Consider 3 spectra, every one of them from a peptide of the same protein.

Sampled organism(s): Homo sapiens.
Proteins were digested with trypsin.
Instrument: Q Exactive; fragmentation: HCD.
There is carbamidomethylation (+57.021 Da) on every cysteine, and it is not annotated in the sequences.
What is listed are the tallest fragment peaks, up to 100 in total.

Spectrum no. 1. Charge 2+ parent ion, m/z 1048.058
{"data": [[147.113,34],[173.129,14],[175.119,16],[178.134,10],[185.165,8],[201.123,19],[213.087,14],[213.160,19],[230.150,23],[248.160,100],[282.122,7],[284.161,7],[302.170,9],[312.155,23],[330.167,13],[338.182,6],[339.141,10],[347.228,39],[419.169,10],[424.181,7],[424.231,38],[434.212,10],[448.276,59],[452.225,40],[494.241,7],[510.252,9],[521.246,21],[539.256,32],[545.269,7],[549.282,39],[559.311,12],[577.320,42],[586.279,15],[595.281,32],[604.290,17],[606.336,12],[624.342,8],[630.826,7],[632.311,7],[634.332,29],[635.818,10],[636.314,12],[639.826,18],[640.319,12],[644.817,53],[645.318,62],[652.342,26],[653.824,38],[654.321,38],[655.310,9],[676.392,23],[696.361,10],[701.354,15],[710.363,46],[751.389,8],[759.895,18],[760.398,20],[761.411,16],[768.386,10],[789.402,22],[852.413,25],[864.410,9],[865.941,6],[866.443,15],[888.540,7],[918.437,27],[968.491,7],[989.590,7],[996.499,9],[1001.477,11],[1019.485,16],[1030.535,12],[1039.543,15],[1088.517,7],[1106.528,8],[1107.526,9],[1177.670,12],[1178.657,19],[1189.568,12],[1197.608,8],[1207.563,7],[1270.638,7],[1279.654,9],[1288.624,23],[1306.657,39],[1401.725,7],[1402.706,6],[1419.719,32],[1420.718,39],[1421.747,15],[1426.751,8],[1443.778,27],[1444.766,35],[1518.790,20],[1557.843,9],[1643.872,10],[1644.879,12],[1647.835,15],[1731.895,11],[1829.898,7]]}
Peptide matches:
- LSGGHSLHETSTVLVETVTK [99%]
Ion assignments: {"y1": 147.113, "y2": 248.160, "y3": 347.228, "y4": 448.276, "y5": 577.320, "y6": 676.392, "y8": 888.540, "y9": 989.590, "y11": 1177.670, "y13": 1443.778, "y15": 1643.872, "b2": 201.123, "b5": 452.225, "b6": 539.256, "b7": 652.342, "b8": 789.402, "b9": 918.437, "b10": 1019.485, "b10++": 510.252, "b11": 1106.528, "b12": 1207.563, "b12++": 604.290, "b13": 1306.657, "b13++": 653.824, "b14": 1419.719, "b14++": 710.363, "b15": 1518.790, "b15++": 759.895, "b16": 1647.835, "y5-H2O": 559.311, "y13-NH3": 1426.751, "b5-H2O": 434.212, "b6-H2O": 521.246, "b7-H2O": 634.332, "b10-H2O": 1001.477, "b11-H2O": 1088.517, "b12-H2O": 1189.568, "b12-H2O++": 595.281, "b13-H2O": 1288.624, "b13-H2O++": 644.817, "b14-H2O": 1401.725, "b14-H2O++": 701.354, "b17-H2O++": 865.941, "a2": 173.129, "a3": 230.150, "a5": 424.231, "a7": 624.342, "prec-NH3++": 1039.543, "internal VL-CO": 185.165, "internal VL": 213.160, "internal GHS": 282.122, "internal TVT-H2O": 284.161, "internal TVT": 302.170, "internal VET-H2O": 312.155, "internal VET": 330.167, "internal HSL": 338.182, "internal SGGH": 339.141, "b13-H2O++ isotope": 645.318, "b13++ isotope": 654.321, "b15++ isotope": 760.398, "b11 isotope": 1107.526, "b14 isotope": 1420.718, "y15 isotope": 1644.879}

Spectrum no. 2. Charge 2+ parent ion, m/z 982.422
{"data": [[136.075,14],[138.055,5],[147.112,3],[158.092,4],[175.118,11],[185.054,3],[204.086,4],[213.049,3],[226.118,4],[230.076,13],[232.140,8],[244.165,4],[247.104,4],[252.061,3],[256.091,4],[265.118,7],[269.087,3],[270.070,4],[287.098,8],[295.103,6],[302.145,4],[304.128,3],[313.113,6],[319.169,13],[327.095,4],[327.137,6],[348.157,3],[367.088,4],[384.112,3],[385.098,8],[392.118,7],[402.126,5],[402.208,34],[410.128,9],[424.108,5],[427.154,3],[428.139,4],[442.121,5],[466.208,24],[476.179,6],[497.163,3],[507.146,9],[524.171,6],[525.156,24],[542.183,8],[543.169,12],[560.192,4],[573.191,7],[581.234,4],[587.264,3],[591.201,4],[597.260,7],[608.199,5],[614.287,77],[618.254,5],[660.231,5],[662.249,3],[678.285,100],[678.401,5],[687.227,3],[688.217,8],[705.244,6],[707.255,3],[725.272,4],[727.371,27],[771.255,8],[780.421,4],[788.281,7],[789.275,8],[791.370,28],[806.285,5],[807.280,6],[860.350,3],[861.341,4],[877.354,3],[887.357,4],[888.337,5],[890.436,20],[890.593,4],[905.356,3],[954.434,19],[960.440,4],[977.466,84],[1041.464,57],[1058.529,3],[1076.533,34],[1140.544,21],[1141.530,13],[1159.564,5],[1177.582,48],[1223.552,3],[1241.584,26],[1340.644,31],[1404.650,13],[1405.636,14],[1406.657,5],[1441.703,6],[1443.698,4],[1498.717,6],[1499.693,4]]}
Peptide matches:
- DNGDGTYTVSYLPDM(+15.99)SGR [99%]
Ion assignments: {"y1": 175.118, "y2": 232.140, "y3": 319.169, "y4": 466.208, "y5": 581.234, "y6": 678.285, "y7": 791.370, "y8": 954.434, "y9": 1041.464, "y10": 1140.544, "y11": 1241.584, "y12": 1404.650, "b2": 230.076, "b3": 287.098, "b4": 402.126, "b6": 560.192, "y1-NH3": 158.092, "y3-NH3": 302.145, "y4-CH4SO": 402.208, "y6-CH4SO": 614.287, "y7-CH4SO": 727.371, "y8-CH4SO": 890.436, "y9-CH4SO": 977.466, "y10-CH4SO": 1076.533, "y11-CH4SO": 1177.582, "y12-CH4SO": 1340.644, "y14-CH4SO": 1498.717, "b2-NH3": 213.049, "b3-H2O": 269.087, "b3-NH3": 270.070, "b4-H2O": 384.112, "b4-NH3": 385.098, "b5-NH3": 442.121, "b6-H2O": 542.183, "b6-NH3": 543.169, "b7-H2O": 705.244, "b8-H2O": 806.285, "b8-NH3": 807.280, "b9-H2O": 905.356, "immonium Y": 136.075}

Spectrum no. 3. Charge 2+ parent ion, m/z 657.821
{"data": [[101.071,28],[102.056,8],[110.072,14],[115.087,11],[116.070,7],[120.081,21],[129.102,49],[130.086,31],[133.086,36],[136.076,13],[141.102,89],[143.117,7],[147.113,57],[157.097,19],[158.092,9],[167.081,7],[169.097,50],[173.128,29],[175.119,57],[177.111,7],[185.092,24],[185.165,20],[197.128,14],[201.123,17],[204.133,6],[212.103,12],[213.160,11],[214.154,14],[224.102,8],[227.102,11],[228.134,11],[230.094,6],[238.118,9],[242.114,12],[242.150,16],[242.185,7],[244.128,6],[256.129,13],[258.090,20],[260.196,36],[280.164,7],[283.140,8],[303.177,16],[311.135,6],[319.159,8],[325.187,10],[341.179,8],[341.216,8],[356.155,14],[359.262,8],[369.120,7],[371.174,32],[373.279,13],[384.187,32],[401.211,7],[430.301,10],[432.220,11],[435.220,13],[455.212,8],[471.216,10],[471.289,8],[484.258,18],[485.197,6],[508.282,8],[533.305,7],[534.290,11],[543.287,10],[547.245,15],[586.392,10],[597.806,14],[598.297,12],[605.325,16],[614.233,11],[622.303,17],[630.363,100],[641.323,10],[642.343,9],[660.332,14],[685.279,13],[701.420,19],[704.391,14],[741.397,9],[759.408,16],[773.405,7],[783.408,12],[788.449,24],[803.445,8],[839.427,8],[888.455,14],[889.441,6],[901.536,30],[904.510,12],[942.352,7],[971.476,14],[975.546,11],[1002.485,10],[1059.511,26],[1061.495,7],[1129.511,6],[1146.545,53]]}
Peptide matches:
- APSGNEEPCLLK [99%]
Ion assignments: {"y1": 147.113, "y2": 260.196, "y3": 373.279, "y4": 533.305, "y5": 630.363, "y6": 759.408, "y7": 888.455, "y8": 1002.485, "y9": 1059.511, "y10": 1146.545, "y11++": 622.303, "b2": 169.097, "b3": 256.129, "b7": 685.279, "b9": 942.352, "y1-H2O": 129.102, "y1-NH3": 130.086, "y2-H2O": 242.185, "y6-H2O": 741.397, "y10-NH3": 1129.511, "b3-H2O": 238.118, "a2": 141.102, "a3": 228.134, "internal PSG-H2O": 224.102, "internal PSG": 242.114, "internal PSGN": 356.155, "internal PCL": 371.174, "internal PCLL": 484.258, "internal PSGNE": 485.197, "immonium E": 102.056}

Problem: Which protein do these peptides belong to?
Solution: Filamin-C (FLNC, Q14315).